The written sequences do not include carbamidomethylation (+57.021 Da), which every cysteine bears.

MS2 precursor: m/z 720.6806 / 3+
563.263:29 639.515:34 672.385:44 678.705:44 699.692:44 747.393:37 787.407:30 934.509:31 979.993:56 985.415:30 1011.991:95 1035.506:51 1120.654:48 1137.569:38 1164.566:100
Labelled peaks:
672.385,y5
787.407,y6 +D
1035.506,y8 +TF
1164.566,y9 +E
1011.991,y18 2+
563.263,b11 2+
979.993,y18-CH4SO 2+
Matches:
1. HSGRPGGM[Oxidation]TVETFDQLQQR | strong, 90%
Modifications: oxidation on M8
Monoisotopic mass: 2159.0178 Da
Mass error: +1.0 ppm
Bonds covered: 5 of 18
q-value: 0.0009
Species: Arabidopsis thaliana

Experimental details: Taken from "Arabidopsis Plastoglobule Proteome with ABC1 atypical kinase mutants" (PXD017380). This sample is of Arabidopsis thaliana origin. The sample: strain: Col-0; time: 2.5 weeks growth; medium: soil, 16 hour photoperiod. Enzymatic digestion was performed using trypsin. Instrument of acquisition: Q Exactive.